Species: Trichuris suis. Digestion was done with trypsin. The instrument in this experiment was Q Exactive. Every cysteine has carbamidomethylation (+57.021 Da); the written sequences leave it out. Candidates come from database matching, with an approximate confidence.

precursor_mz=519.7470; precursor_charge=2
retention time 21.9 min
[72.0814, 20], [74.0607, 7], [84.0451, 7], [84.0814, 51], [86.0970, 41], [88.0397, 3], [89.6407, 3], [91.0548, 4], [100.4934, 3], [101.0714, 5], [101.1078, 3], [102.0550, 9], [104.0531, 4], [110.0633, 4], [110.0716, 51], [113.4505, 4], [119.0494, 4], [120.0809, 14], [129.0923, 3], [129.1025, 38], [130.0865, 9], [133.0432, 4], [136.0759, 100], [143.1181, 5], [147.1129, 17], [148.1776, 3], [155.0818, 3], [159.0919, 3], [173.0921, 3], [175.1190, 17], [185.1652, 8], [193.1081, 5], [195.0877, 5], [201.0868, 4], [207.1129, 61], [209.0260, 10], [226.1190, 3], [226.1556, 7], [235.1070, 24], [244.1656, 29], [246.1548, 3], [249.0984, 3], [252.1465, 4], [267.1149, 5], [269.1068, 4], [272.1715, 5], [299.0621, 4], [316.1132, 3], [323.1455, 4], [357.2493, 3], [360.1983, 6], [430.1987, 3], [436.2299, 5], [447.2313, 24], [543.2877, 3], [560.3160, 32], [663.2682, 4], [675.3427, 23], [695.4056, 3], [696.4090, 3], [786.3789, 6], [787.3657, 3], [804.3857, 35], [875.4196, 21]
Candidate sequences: {"YAEDLSNAR": 0.99}
Monoisotopic mass: 1037.4778 Da
Precursor mass error: +1.6 ppm
Explained intensity: 53%
Taxon: Trichuris suis
Measured neutral mass: 1037.479 Da
Fragment ions: 136.0759 is imm(Y), 207.1129 is a2, 86.0970 is imm(L/I), 804.3857 is y7, 560.3160 is y5, 235.1070 is b2, 447.2313 is y4, 675.3427 is y6, 875.4196 is y8, 175.1190 is y1, 102.0550 is imm(E), 84.0451 is imm(E-H2O), 786.3789 is y7-H2O, 360.1983 is y3, 201.0868 is internal-AE, 316.1132 is internal-AED, 246.1548 is y2, 173.0921 is internal-AE-CO, 88.0397 is imm(D), 787.3657 is y7-NH3, 543.2877 is y5-NH3